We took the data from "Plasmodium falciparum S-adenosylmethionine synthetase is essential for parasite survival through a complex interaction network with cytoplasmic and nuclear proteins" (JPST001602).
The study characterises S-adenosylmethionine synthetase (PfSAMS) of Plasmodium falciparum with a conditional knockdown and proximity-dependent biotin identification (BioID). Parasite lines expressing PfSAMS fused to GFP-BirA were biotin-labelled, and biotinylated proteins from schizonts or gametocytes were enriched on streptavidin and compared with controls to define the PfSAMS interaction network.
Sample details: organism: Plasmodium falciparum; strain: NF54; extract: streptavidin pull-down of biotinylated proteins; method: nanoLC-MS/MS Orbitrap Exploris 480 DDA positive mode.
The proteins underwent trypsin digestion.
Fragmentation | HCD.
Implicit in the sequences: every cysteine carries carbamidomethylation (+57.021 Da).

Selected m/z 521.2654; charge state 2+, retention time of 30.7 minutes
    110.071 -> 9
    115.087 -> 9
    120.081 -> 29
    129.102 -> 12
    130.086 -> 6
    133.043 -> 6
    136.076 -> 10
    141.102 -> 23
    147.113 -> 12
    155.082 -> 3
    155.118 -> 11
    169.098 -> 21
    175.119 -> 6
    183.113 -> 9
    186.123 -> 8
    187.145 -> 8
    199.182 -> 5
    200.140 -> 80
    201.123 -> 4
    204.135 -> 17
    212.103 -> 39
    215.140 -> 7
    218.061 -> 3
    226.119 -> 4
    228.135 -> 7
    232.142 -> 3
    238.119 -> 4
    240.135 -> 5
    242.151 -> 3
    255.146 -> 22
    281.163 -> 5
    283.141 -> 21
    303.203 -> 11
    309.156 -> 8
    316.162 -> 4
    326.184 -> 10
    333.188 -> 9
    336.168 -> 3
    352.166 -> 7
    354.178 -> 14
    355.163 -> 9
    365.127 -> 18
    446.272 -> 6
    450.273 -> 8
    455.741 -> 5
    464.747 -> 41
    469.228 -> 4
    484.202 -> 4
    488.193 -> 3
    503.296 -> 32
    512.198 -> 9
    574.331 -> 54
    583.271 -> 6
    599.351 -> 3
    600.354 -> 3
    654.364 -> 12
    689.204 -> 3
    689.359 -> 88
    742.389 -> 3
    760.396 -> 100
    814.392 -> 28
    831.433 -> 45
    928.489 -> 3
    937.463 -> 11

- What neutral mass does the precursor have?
  Multiplying (m/z − 1.00728) by 2 gives a neutral mass of 1040.516 Da.

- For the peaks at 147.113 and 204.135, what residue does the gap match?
  A residue mass of 57.021, that of glycine (G), matches the observed gap of 57.022.

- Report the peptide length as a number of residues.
  It contains 9 residues.

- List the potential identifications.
  1) NICGFFVGK [99%]

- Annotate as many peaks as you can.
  {"y1": 147.11, "y2": 204.14, "y3": 303.20, "y4": 450.27, "y6": 654.36, "y7": 814.39, "b2": 228.14, "y1-H2O": 129.10, "y1-NH3": 130.09, "y2-H2O": 186.12, "a2": 200.14, "int GFF": 352.17, "int CGF": 365.13, "int CGFF": 512.20, "immonium F": 120.08, "immonium C(cam)": 133.04}

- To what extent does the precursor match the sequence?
  The calculated m/z equals 521.2629; accordingly, the error equals +4.7 ppm.

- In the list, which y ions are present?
  y1, y2, y3, y4, y6 and y7.